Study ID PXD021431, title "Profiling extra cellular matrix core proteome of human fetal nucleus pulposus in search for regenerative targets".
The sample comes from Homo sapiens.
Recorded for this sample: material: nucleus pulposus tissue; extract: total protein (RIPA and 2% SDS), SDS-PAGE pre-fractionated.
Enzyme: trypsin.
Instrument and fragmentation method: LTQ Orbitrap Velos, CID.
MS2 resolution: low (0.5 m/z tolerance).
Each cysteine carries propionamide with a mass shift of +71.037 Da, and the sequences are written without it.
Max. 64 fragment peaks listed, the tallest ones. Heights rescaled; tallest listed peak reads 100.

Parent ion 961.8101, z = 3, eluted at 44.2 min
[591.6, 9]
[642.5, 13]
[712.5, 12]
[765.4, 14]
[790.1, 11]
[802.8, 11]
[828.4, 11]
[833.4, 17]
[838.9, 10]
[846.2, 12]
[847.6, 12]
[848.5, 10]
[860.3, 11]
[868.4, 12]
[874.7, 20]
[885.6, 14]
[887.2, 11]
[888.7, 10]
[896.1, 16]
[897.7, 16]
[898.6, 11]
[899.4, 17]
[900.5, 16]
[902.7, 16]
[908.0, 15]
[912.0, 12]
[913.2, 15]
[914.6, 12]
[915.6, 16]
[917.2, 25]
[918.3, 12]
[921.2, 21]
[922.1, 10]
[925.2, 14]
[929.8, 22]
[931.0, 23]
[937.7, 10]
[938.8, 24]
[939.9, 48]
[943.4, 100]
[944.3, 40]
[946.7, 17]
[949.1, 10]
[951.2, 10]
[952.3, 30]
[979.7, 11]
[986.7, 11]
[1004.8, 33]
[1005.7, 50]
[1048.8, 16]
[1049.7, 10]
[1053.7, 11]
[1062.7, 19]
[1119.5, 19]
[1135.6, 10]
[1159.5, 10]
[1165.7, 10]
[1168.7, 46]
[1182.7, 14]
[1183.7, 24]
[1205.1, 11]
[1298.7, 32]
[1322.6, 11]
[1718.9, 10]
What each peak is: 1183.7 y10 | 1298.7 y11 | 1005.7 y18++ | 1119.5 y20++ | 1168.7 y21++ | 874.7 b8 | 899.4 b17++ | 1205.1 b22++ | 1165.7 y10-H2O
Potential peptides:
  AFQTVVLDPEGDAQ(deam)IDPNWVVLN(deam)QGR (0.30)
  AFQTVVLDPEGDAQ(deam)IDPNWVVLNQ(deam)GR (0.20)
  AFQTVVLDPEGDAQ(deam)IDPN(deam)WVVLNQGR (0.05)
  something else (0.45)
The site of the modification is ambiguous.